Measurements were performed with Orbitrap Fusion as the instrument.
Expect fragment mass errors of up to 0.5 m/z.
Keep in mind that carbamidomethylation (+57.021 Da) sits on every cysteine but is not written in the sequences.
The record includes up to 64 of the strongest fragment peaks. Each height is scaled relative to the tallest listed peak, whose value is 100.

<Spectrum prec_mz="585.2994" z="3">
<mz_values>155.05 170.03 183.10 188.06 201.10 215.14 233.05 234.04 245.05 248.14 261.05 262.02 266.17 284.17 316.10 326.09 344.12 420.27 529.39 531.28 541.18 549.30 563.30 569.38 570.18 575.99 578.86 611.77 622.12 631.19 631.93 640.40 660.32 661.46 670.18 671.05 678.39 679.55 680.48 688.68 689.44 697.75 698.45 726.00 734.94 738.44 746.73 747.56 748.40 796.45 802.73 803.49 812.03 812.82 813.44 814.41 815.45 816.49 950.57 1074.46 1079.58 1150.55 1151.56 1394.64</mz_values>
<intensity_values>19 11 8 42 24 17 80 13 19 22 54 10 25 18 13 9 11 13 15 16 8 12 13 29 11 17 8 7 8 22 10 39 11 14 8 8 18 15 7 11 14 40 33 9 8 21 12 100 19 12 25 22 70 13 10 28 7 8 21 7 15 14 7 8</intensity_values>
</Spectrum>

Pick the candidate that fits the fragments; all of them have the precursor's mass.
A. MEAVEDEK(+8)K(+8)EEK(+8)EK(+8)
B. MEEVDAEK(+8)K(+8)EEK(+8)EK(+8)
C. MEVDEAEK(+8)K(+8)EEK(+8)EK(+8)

C, sequence MEVDEAEK(+8)K(+8)EEK(+8)EK(+8). For the b and y ions, the match counts are 11 for A, 13 for B and 16 for C.

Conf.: almost certain
Fragment ions: 155.05: y1, 233.05: a2, 261.05: b2, 266.17: y2-H2O, 284.17: y2, 420.27: y3, 531.28: y4-H2O or y8-H2O^2+, 549.30: y4, 575.99: y9^2+, 640.40: y10^2+, 660.32: y5-H2O, 678.39: y5, 697.75: y11^2+, 738.44: y12-H2O^2+, 747.56: y12^2+, 796.45: y6-H2O, 812.03: y13^2+, 814.41: y6, 815.45: y6 M+1, 950.57: y7, 1079.58: y8, 1150.55: y9, 1151.56: y9 M+1, 1394.64: y11